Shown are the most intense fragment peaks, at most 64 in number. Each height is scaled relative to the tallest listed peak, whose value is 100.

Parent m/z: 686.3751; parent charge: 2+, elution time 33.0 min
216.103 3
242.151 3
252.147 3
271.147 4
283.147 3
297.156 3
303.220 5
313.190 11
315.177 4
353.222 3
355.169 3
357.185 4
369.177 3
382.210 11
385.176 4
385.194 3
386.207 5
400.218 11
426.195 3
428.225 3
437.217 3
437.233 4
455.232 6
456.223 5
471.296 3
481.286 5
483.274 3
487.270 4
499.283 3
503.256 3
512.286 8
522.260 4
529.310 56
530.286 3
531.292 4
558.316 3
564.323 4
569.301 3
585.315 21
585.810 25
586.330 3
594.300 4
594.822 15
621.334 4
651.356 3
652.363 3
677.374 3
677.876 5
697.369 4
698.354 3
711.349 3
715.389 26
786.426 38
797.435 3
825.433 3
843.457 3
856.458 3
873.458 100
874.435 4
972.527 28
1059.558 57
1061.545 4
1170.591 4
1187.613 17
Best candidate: AIQSVSAWPEKR
Match confidence: confident, 99%
Mods: none; Formula: C61H98N18O18; Matched intensity: 77%; Backbone bonds with an ion: 8 of 11; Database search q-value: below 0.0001; Measured neutral mass: 1370.736 Da; Termini: one end was not made by the enzyme
Ions assigned: 242.151 = internal-IQ, 303.220 = y2, 313.190 = b3, 382.210 = b4-H2O, 400.218 = b4, 428.225 = y7-H2O++, 437.233 = y7++, 471.296 = a5, 481.286 = b5-H2O, 499.283 = b5, 512.286 = y4-NH3, 529.310 = y4, 530.286 = y9++, 569.301 = b6-NH3, 585.315 = y10-H2O++, 585.810 = y10-NH3++, 586.330 = b6, 677.374 = precursor-H2O++, 697.369 = y5-H2O, 698.354 = y5-NH3, 715.389 = y5, 786.426 = y6, 825.433 = b8-H2O, 873.458 = y7, 972.527 = y8, 1059.558 = y9, 1170.591 = y10-NH3, 1187.613 = y10

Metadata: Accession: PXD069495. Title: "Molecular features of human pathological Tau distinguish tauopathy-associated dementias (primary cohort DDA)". The sample comes from Homo sapiens. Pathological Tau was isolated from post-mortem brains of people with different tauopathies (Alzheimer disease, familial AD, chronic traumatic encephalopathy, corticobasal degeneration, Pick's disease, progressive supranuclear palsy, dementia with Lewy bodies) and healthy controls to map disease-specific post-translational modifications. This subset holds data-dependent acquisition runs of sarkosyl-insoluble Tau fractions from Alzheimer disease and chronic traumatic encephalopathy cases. Recorded for this sample: material: cerebral cortex; clinical group: Alzheimer disease; extract: sarkosyl-insoluble fraction. The protease used was trypsin. Measured on timsTOF Pro.